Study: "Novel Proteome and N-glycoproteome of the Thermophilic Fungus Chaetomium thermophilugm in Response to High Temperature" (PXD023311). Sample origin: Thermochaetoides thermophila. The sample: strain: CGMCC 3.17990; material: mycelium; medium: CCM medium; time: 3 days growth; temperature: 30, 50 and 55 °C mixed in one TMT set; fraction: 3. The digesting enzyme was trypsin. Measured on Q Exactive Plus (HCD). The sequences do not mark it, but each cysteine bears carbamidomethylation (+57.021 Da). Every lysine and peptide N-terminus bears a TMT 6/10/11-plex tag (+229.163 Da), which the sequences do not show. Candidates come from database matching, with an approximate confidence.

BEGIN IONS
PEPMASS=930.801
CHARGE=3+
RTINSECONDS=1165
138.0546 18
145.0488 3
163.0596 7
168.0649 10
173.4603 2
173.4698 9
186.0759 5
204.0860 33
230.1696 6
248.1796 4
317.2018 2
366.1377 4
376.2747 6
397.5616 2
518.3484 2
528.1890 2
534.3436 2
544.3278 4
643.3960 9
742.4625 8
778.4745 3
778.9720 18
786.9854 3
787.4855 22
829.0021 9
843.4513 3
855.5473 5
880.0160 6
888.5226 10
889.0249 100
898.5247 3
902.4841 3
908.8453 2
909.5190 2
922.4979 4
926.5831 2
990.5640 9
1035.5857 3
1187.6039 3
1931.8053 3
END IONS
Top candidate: SLNVVLAN(+1216.42)GTK, 90%
Modifications: an N-glycan of composition HexNAc2Hex5 on N8; Molecular formula: C110[13C]8H202N18[15N]2O55; Backbone bonds with an ion: 8 of 10; Organism: Chaetomium thermophilum
Explained peaks:
138.0546  HexNAc fragment oxonium
168.0649  HexNAc-2H2O oxonium
186.0759  HexNAc-H2O oxonium
204.0860  HexNAc oxonium
230.1696  intact tag
317.2018  b1
366.1377  HexHexNAc oxonium
376.2747  y1
528.1890  Hex2HexNAc oxonium
534.3436  y3
544.3278  b3
643.3960  b4
742.4625  b5
787.4855  Y0²⁺
855.5473  b6
889.0249  Y1²⁺
926.5831  b7
990.5640  Y2²⁺